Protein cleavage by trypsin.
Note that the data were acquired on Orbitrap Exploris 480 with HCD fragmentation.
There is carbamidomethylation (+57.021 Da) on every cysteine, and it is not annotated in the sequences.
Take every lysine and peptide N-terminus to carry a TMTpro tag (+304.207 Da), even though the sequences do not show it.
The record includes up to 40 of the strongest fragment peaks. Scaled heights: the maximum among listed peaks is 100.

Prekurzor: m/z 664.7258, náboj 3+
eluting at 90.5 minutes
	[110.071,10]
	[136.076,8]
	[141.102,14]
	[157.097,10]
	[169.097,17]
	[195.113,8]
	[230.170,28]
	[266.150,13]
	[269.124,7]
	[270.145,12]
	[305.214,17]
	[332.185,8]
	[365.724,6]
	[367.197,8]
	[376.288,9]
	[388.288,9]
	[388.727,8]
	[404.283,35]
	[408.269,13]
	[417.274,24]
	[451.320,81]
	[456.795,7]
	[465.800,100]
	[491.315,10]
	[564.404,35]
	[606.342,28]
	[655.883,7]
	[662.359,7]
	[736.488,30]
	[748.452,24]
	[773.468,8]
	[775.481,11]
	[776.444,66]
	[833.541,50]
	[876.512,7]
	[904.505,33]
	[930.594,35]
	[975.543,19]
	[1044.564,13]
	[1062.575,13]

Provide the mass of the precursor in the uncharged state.
Take the m/z, subtract 1.00728, multiply what remains by 3, and you get 1991.156 Da.

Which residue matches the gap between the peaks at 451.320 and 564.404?
The gap equals 113.084 and corresponds to leucine or isoleucine (L/I), which has a residue mass of 113.084.

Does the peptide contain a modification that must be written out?
No, none to report.

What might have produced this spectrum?
VSDGLQASPPATLK
Estimated confidence: secure
Next best: none

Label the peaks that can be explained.
451.320 is y1+, 564.404 is y2+, 736.488 is y4+, 833.541 is y5+, 417.274 is y5++, 930.594 is y6+, 465.800 is y6++, 404.283 is b1+, 491.315 is b2+, 606.342 is b3+, 776.444 is b5+, 904.505 is b6+, 975.543 is b7+, 1062.575 is b8+, 408.269 is y5-H2O++, 456.795 is y6-H2O++, 1044.564 is b8-H2O+, 376.288 is a1+, 748.452 is a5+, 876.512 is a6+, 141.102 is int PA-CO, 169.097 is int PA, 195.113 is int PP, 266.150 is int PPA, 270.145 is int PAT, 367.197 is int PPAT, 305.214 is tag ion